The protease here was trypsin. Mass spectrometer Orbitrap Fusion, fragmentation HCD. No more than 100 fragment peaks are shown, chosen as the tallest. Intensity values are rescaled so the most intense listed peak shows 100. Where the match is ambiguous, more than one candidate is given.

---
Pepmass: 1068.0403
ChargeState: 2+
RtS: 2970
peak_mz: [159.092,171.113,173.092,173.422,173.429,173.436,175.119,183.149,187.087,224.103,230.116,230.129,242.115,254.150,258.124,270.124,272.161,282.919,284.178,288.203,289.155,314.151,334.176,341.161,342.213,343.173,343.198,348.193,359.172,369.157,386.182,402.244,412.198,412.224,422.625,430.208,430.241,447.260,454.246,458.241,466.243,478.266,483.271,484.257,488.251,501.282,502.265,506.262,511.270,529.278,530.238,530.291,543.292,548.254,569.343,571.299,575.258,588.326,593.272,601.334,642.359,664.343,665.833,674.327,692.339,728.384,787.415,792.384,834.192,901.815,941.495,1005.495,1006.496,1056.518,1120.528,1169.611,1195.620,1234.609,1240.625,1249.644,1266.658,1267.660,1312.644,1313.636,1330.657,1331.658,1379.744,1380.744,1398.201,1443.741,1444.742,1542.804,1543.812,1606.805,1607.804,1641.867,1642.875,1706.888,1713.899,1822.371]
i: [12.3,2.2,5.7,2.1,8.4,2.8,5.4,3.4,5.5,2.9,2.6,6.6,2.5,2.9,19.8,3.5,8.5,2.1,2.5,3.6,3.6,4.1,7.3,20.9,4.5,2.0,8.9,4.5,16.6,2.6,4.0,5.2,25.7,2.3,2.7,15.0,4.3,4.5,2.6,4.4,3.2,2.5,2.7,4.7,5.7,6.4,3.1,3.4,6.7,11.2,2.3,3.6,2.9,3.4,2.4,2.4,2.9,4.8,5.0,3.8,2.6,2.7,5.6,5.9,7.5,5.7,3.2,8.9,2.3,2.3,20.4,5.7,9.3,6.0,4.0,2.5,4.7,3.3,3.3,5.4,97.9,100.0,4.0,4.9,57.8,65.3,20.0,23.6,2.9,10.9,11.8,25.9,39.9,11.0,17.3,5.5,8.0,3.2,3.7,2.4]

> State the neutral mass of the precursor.
M = (m/z − 1.00728) × 2 = 2134.066 Da.

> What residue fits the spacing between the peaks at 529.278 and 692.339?
Observed 163.061, residue mass 163.063, matched to tyrosine (Y).

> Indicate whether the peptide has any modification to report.
Yes, modified as follows: oxidation on M14.

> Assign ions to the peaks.
175.119 -> y1+ +R, 288.203 -> y2+ +L, 402.244 -> y3+ +N, 588.326 -> y4+ +W, 792.384 -> y6+ +GM[Oxidation], 1005.495 -> y8+ +NV, 1120.528 -> y9+ +D, 1330.657 -> y11+ +PL, 665.833 -> y11++, 1443.741 -> y12+ +L, 1606.805 -> y13+ +Y, 258.124 -> b2+ +AW, 359.172 -> b3+ +T, 430.208 -> b4+ +A, 529.278 -> b5+ +V, 692.339 -> b6+ +Y, 571.299 -> y4-NH3+, 728.384 -> y6-CH4SO+, 941.495 -> y8-CH4SO+, 1056.518 -> y9-CH4SO+, 1169.611 -> y10-CH4SO+, 1266.658 -> y11-CH4SO+, 1312.644 -> y11-H2O+, 1313.636 -> y11-NH3+, 1379.744 -> y12-CH4SO+, 1542.804 -> y13-CH4SO+, 1641.867 -> y14-CH4SO+, 341.161 -> b3-H2O+, 412.198 -> b4-H2O+, 511.270 -> b5-H2O+, 674.327 -> b6-H2O+, 787.415 -> b7-H2O+, 230.129 -> a2+, 501.282 -> a5+, 664.343 -> a6+, 254.150 -> int TAV-H2O, 272.161 -> int TAV, 334.176 -> int AVY, 447.260 -> int AVYL, 458.241 -> int WTAV, 159.092 -> immonium W, 1267.660 -> y11-CH4SO+ iso1, 1331.658 -> y11+ iso1, 1380.744 -> y12-CH4SO+ iso1, 1444.742 -> y12+ iso1, 1543.812 -> y13-CH4SO+ iso1, 1607.804 -> y13+ iso1, 1642.875 -> y14-CH4SO+ iso1

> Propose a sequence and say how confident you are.
AWTAVYLPLDNVGM[Oxidation]WNLR, 99%

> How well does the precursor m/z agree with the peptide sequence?
Computed m/z 1068.0408, giving -0.4 ppm error.

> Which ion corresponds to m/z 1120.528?
m/z 1120.528 is identified as y9+, representing the last 9 residues (DNVGMWNLR), charge 1+.